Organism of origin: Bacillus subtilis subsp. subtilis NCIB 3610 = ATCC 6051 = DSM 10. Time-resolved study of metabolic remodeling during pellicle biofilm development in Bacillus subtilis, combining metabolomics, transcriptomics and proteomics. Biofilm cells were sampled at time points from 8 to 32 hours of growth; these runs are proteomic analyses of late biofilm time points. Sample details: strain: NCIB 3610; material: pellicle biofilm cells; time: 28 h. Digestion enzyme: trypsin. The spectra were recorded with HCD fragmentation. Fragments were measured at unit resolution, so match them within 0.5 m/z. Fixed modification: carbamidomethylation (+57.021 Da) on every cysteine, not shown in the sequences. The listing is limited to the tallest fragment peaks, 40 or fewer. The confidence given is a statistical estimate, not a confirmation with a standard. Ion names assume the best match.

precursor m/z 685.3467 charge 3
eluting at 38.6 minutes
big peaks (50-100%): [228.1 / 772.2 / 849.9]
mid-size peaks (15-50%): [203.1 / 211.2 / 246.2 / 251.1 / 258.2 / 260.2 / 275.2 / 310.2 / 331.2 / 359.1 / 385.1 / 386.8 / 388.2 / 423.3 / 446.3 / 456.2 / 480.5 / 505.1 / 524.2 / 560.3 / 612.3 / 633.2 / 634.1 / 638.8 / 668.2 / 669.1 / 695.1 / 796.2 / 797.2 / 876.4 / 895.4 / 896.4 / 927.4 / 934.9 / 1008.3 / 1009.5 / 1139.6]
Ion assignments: {"b2": 203.1, "y4++": 260.2, "b10++": 524.2, "y5": 633.2, "y6": 796.2, "b8 or b16++": 876.4, "y7": 895.4, "y8": 1008.3}
Suggested sequence: SDTPTITCGIIVYNESKR (prob. 90%)
Calculated monoisotopic mass: 2053.0150 Da; Mass error: +1.6 ppm; Explained intensity: 19%; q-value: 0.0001; Source protein: SPbeta prophage-derived glycosyltransferase SunS (sunS, O31986); Residues: 51-68; Observed mass: 2053.018 Da